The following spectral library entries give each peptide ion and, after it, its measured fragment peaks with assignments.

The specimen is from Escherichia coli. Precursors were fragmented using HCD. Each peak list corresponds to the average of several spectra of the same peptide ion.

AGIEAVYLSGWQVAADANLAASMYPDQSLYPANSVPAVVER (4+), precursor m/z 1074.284
304.161 ... 34 "y2"
329.146 ... 31 "int(AADA)"
334.177 ... 95 "int(AVY)"
341.146 ... 190 "int(PDQ)"
353.185 ... 51 "b4-H2O"
357.177 ... 24 "int(VAAD)"
370.172 ... 27 "int(PANS)"
371.193 ... 64 "b4"
403.231 ... 77 "y3"
410.164 ... 73
428.173 ... 51 "int(PDQS)"
442.229 ... 122 "b5"
451.230 ... 48
496.278 ... 30 "int(PAVVE)"
504.209 ... 27 "int(YPDQ)"
513.307 ... 60 "a6"
523.249 ... 64
541.304 ... 215 "b6"
558.272 ... 32
569.815 ... 118 "y11 2+"
651.347 ... 72 "y12 2+"
670.389 ... 626 "y6"
676.339 ... 61
686.316 ... 54
687.310 ... 30
705.351 ... 81
735.346 ... 28
769.459 ... 86 "y7"
789.451 ... 25 "a8"
815.371 ... 26
817.449 ... 162 "b8"
839.400 ... 26
856.492 ... 130 "y8"
867.391 ... 44
886.445 ... 35
904.487 ... 89 "b9"
906.461 ... 25
921.475 ... 49 "y17 2+"
943.487 ... 32 "b10-H2O"
961.495 ... 28 "b10"
965.488 ... 47
970.534 ... 112 "y9"
971.525 ... 114 "y9 M+1"
1000.456 ... 30
1003.006 ... 50 "y18 2+"
1003.505 ... 72 "y18 2+ M+1"
1026.501 ... 50
1041.568 ... 70 "y10"
1114.538 ... 55
1120.595 ... 27
1121.602 ... 64 "y11-NH3"
1138.623 ... 1000 "y11"
1147.578 ... 79 "b11"
1226.616 ... 36
1276.628 ... 72
1301.685 ... 228 "y12"
1374.706 ... 91 "b13"
1389.682 ... 58 "y26 2+"
1414.764 ... 41 "y13"
1445.739 ... 48 "b14"
1501.794 ... 46 "y14"
1502.797 ... 48 "y14 M+1"
1516.775 ... 32 "b15"
1841.941 ... 74 "y17"
Estimated probability: 99%

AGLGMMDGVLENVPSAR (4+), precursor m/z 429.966
120.081 ... 191
129.102 ... 63 "int(GV-CO)"
141.102 ... 42
149.045 ... 43
156.076 ... 37
157.097 ... 59 "int(GV)"
157.109 ... 49 "y1-H2O"
158.093 ... 155 "y1-NH3"
159.076 ... 34 "int(SA)"
167.055 ... 35
167.081 ... 74 "int(PS-H2O)"
173.129 ... 55
175.119 ... 932 "y1"
185.092 ... 116 "int(PS)"
185.165 ... 32
186.124 ... 139
197.128 ... 55 "int(VP)"
207.113 ... 39 "y4-NH3 2+"
208.953 ... 66
215.139 ... 106 "int(LE-CO)"
215.623 ... 105 "y4 2+"
226.081 ... 55
228.133 ... 30 "int(GLG)"
229.130 ... 177 "y2-NH3"
238.119 ... 120 "int(PSA-H2O)"
243.134 ... 84 "int(LE)"
246.156 ... 112 "y2"
255.145 ... 39
256.129 ... 131 "int(PSA)"
272.125 ... 30 "int(DGV)"
273.155 ... 194
280.165 ... 53
298.152 ... 32
299.172 ... 70 "b4"
302.505 ... 41
315.178 ... 61 "y3-H2O"
316.161 ... 160 "y3-NH3"
333.189 ... 155 "y3"
337.187 ... 38
342.016 ... 33
354.213 ... 118
357.173 ... 61 "int(LEN)"
359.028 ... 76
360.029 ... 296
361.026 ... 55
370.209 ... 192
378.176 ... 43
382.219 ... 145
394.219 ... 101
395.202 ... 48
396.188 ... 50
400.232 ... 134
402.216 ... 50
412.230 ... 595 "y4-H2O"
413.150 ... 38
413.214 ... 1000 "y4-NH3"
519.246 ... 36
529.303 ... 42 "y5"
530.281 ... 36
558.273 ... 39
575.302 ... 31
643.353 ... 91 "y6"
659.381 ... 40
772.398 ... 46 "y7"
Estimated probability: 99%

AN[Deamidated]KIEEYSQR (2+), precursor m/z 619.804
101.071 ... 41 "Q immonium"
110.071 ... 30
129.091 ... 39
129.102 ... 953
130.087 ... 32
134.993 ... 96
136.076 ... 39 "Y immonium"
141.066 ... 45
147.113 ... 45
151.050 ... 49
153.066 ... 26
155.081 ... 27
160.042 ... 29
165.003 ... 32
175.119 ... 105 "y1"
178.053 ... 66
181.133 ... 86
185.093 ... 26
187.070 ... 42 "b2"
197.165 ... 35
208.108 ... 25
209.093 ... 38
209.128 ... 41
210.026 ... 198
216.899 ... 80
226.119 ... 149
244.129 ... 76 "int(N[Deamidated]K)"
265.118 ... 48
297.155 ... 140 "b3-H2O"
303.432 ... 112
315.166 ... 142 "b3"
319.148 ... 32
346.140 ... 50
390.210 ... 72 "y3"
400.257 ... 48 "a4"
410.239 ... 128 "b4-H2O"
426.201 ... 26
428.250 ... 259 "b4"
475.222 ... 42
514.261 ... 26
518.260 ... 46 "y8-NH3 2+"
526.773 ... 308 "y8 2+"
553.274 ... 194 "y4"
557.291 ... 48 "b5"
574.289 ... 43
584.284 ... 60 "y9 2+"
601.287 ... 33
602.126 ... 33
610.300 ... 52
610.796 ... 93 "p-H2O 2+"
611.787 ... 45
664.366 ... 44
682.312 ... 268 "y5"
702.349 ... 33
721.372 ... 69
793.339 ... 66 "y6-H2O"
800.354 ... 25
803.400 ... 60
811.359 ... 1000 "y6"
924.443 ... 606 "y7"
945.478 ... 33
1011.446 ... 56
1052.521 ... 73
1132.439 ... 26
Estimated probability: 99%